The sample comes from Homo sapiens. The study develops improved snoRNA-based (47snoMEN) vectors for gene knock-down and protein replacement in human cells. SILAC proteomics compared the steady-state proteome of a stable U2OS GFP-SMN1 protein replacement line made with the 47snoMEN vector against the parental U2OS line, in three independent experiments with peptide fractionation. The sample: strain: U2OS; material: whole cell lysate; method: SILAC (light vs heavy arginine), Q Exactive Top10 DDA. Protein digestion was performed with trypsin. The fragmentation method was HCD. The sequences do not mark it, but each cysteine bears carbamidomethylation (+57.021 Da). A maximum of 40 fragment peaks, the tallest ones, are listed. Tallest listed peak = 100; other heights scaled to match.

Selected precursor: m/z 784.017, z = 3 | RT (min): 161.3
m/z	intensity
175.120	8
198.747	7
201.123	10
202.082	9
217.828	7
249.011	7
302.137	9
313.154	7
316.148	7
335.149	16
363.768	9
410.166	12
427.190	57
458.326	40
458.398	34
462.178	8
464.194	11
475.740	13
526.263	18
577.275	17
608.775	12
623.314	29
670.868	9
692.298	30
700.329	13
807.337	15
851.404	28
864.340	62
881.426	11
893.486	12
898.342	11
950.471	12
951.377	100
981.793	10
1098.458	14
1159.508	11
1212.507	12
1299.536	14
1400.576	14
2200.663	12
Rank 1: PGSNAPVGGNVTSNFSGDDLECR, high, 99%
Backbone bonds with an ion: 15 of 22; Organism: Homo sapiens; Order taken from the database: P1-A5, P6-V7, G8-N10
Peak labels:
175.120	8	y1
198.747	7	unknown
201.123	10	internal VT
202.082	9	internal SN
217.828	7	unknown
249.011	7	unknown
302.137	9	unknown
313.154	7	unknown
316.148	7	unknown
335.149	16	y2
363.768	9	unknown
410.166	12	b5-17
427.190	57	b5
458.326	40	unknown
458.398	34	unknown
462.178	8	unknown
464.194	11	y3
475.740	13	unknown
526.263	18	unknown
577.275	17	y4
608.775	12	unknown
623.314	29	b7
670.868	9	unknown
692.298	30	y5
700.329	13	unknown
807.337	15	y6
851.404	28	b10
864.340	62	y7
881.426	11	unknown
893.486	12	unknown
898.342	11	unknown
950.471	12	b11
951.377	100	y8
981.793	10	unknown
1098.458	14	y9
1159.508	11	unknown
1212.507	12	y10
1299.536	14	y11
1400.576	14	y12
2200.663	12	unknown